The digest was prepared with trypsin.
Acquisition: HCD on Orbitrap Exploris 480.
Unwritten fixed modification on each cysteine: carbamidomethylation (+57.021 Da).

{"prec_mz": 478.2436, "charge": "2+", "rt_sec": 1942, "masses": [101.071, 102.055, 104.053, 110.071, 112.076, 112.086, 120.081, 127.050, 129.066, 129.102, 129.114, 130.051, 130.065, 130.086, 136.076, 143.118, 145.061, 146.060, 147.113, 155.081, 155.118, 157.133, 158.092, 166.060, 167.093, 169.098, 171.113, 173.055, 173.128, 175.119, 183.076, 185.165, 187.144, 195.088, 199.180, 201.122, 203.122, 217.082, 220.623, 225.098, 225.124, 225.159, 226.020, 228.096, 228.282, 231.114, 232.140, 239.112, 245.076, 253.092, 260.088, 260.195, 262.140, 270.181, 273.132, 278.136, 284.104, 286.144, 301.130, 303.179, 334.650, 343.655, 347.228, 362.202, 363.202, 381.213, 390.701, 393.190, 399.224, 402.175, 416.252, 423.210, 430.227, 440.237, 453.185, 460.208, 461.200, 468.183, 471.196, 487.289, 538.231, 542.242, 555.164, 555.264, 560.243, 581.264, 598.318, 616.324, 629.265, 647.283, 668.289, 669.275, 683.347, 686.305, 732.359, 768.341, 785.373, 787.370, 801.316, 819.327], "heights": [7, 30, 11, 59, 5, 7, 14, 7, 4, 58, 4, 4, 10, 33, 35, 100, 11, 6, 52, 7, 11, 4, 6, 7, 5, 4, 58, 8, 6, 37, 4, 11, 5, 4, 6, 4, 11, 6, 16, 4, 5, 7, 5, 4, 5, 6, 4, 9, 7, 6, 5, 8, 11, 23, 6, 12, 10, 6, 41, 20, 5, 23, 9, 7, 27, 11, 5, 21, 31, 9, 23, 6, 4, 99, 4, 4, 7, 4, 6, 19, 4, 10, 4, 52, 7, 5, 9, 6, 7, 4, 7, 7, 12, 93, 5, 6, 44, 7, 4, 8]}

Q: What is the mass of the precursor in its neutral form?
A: Neutral mass: 954.473 Da; formula: (m/z − 1.00728) × 2.

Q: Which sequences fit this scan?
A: GLVMDHGAR
Confidence in the match: firm
Competing matches: none found

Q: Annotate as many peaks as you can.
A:
- a2, 143.118
- y4, 440.237
- y6, 686.305
- imm. H, 110.071
- b2, 171.113
- y5, 555.264
- y7, 785.373
- y1, 175.119
- y6++, 343.655
- b3, 270.181
- y7++, 393.190
- y3, 303.179
- y4++, 220.623
- y5++, 278.136
- imm. M, 104.053
- int. GA-CO, 101.071
- y6-NH3, 669.275
- y6-H2O, 668.289
- imm. R-NH3, 112.086
- y1-NH3, 158.092
- y7-NH3, 768.341
- y4-NH3, 423.210
- int. DH, 253.092
- int. HG-CO, 167.093
- y6-H2O++, 334.650
- int. HG, 195.088
- int. DH-CO, 225.098
- imm. R, 129.114
- int. GA, 129.066

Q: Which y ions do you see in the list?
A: y1, y3, y4, y5, y6 and y7.

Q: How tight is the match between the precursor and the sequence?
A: The calculated m/z comes out at 478.2425, for an error of +2.2 ppm.

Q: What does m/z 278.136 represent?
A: m/z 278.136 is assigned as y5++, that is, the last 5 residues (DHGAR), charge 2+.